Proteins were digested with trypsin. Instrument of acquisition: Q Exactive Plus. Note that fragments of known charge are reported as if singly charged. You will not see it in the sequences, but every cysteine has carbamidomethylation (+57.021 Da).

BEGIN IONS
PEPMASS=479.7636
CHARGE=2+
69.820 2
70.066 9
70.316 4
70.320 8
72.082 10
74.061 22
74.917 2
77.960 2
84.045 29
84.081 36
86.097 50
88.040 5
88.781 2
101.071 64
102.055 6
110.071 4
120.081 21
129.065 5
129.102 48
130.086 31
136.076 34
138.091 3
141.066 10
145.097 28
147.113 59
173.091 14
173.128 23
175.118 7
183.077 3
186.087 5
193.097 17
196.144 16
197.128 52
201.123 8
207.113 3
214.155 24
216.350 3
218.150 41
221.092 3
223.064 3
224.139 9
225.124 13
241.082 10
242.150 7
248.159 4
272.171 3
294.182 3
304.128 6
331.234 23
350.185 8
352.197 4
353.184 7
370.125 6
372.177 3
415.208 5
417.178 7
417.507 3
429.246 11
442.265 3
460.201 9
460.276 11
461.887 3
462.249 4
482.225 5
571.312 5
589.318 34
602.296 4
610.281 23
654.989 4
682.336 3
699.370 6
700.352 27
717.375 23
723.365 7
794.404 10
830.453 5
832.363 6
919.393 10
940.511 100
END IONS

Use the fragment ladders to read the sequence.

Precursor m/z 479.7636, charge 2+, neutral mass 957.513 Da.

y-ion series, C-terminus onward, starting at 19.018 (water plus a proton):
y1 147.113: +128.095 = K
y2 218.150: +71.037 = A
y3 331.234: +113.084 = L/I
y4 460.276: +129.042 = E
y5 589.318: +129.042 = E
y6 717.375: +128.057 = Q
y7 830.453: +113.078 = L/I
Subtracting the last y ion from MH+: 128.07 = Q

The peptide assignment is QLQEELAK, for which the calculated mass is 957.513 Da. The masses do not tell L from I, so that choice is not read from the ladders.

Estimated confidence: 99%
Fragment matches: imm E-H2O 84.045, imm K-NH3 84.081, imm L/I 86.097, a1 101.071, imm E 102.055, y1-H2O 129.102, y1-NH3 130.086, y1 147.113, y2-NH3 201.123, a2 214.155, y2 218.150, b2-H2O 224.139, b2-NH3 225.124, b2 242.150, y3 331.234, y6-H2O^2+ 350.185, b3-H2O 352.197, b3-NH3 353.184, int EEL 372.177, y4-H2O 442.265, y4 460.276, b4-NH3 482.225, y5-H2O 571.312, y5 589.318, b5-H2O 610.281, y6-H2O 699.370, y6-NH3 700.352, y6 717.375, b6-H2O 723.365, b7-H2O 794.404, y7 830.453